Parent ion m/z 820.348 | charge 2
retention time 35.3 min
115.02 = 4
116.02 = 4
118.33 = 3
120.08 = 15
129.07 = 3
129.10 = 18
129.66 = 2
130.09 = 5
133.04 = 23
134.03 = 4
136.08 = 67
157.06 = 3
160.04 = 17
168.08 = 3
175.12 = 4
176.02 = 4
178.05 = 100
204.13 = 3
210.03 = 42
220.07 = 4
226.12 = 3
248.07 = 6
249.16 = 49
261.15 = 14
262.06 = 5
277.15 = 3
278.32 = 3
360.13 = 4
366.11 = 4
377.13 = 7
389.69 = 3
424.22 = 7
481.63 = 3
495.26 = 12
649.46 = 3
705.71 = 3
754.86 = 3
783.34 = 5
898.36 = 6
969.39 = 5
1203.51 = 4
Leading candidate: YIC[Carbamidomethyl]SFADC[Carbamidomethyl]GAAYNK
How sure: 99%
Modifications: carbamidomethylation on C3 and carbamidomethylation on C8; Theoretical neutral mass: 1638.6807 Da; Explained intensity: 51%; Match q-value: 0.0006; Stretches of unproven order: Y1-I2, S4-A6, C8-A10, N13-K14
Fragment annotation:
120.08	F immonium
129.07	GA internal
129.10	y1-H2O
130.09	y1-NH3
133.04	C(cam) immonium
136.08	Y immonium
220.07	C[Carbamidomethyl]S-CO internal
248.07	C[Carbamidomethyl]S internal
249.16	a2
261.15	y2
277.15	b2
360.13	C[Carbamidomethyl]GAA internal
424.22	y3
495.26	y4
783.34	y7
898.36	y8
1203.51	y11

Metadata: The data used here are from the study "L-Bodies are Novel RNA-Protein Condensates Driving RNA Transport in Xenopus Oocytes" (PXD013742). The sample analysed here came from Xenopus laevis. Sample conditions: material: oocyte lysate, cross-linked, size-exclusion void-volume fractions; time: stage II oocyte. Enzyme used for proteolysis: trypsin. Instrument of acquisition: Q Exactive.